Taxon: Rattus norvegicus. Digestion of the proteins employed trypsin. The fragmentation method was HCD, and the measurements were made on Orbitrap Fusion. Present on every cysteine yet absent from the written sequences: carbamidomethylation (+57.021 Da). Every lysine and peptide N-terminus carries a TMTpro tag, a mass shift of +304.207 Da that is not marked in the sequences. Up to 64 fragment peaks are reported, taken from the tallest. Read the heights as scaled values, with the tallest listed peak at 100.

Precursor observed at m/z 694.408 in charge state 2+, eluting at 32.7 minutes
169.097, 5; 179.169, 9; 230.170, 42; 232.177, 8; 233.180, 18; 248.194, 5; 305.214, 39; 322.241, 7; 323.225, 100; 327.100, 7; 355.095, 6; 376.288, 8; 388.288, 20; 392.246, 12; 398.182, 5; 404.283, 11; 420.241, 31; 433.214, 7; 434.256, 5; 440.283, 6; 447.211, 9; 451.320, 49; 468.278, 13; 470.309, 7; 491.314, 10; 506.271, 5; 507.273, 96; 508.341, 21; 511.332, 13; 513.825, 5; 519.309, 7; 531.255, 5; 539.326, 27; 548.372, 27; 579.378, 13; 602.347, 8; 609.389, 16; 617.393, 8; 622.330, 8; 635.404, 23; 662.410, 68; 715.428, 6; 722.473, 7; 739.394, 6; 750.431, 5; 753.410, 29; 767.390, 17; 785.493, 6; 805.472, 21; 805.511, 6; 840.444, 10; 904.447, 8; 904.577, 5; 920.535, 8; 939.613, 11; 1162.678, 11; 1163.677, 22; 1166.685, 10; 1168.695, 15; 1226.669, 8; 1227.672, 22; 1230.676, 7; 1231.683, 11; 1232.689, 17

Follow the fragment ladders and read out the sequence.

The precursor m/z of 694.408 at charge 2+ translates to a neutral mass of 1386.801 Da.

The y ions, taken from the C-terminus, build up from water plus a proton (19.018):
y1 451.320: +432.302 = K(+304.21)
y2 548.372: +97.052 = P
y3 635.404: +87.032 = S
y4 750.431: +115.027 = D
y6 920.535: +170.104 = a gap consistent with A + V, or G + L/I
Last y ion to whole peptide (MH+): 467.27 = Y with the terminal +304.21

b series (read from the N-terminus; start 1.007, a proton):
b1 468.278: +467.271 = Y with the terminal +304.21
b ion 753.410: +285.132 = a gap consistent with E + R, or V + W
b ion 840.444: +87.034 = S
From the final b ion to the full peptide (MH+, water subtracted): 529.35 = a gap consistent with K(+304.21) + P

Partial sequence: Y[170.104 Da]DSPK.

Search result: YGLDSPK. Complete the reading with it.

Gap 170.104 -> GL (170.106)
Its calculated mass is 1386.800 Da, and the precursor gives 1386.801.

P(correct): 0.95
Labelled peaks: 451.320 (y1), 305.214 (whole tag), 753.410 (b4), 548.372 (y2), 635.404 (y3), 468.278 (b1), 840.444 (b5), 617.393 (y3-18), 920.535 (y6), 440.283 (a1), 750.431 (y4)